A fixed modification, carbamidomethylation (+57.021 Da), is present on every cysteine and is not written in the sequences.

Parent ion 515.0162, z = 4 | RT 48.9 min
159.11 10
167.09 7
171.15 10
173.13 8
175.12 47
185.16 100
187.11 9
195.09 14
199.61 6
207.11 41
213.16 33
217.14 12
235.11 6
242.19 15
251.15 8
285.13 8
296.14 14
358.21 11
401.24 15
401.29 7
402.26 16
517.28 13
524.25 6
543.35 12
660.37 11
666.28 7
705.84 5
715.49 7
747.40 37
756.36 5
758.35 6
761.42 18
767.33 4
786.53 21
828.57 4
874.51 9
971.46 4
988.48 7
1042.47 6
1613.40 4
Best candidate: LVVSFTGHLDQDIDDARR
ID confidence: 90%
Other candidates: none close
Mods: none
Theoretical neutral mass: 2056.0338 Da
Precursor error: +0.9 ppm
Matched intensity: 42%
Order not shown by the fragments: L1-V2, V3-F5, G7-D10, Q11-D14, A16-R17
Assigned peaks:
| m/z | ion |
|---|---|
| 185.16 | a2 |
| 175.12 | y1 |
| 213.16 | b2 |
| 402.26 | y3 |
| 296.14 | TGH internal |
| 517.28 | y4 |
| 988.48 | y8 |
| 705.84 | y12^2 |
| 756.36 | y13^2 |
| 971.46 | y8-17 |

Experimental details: The sample originates from Schistosoma mansoni. Sample conditions: material: esophageal fragment; time: adult, 45 days after mouse infection. The digest was prepared with trypsin.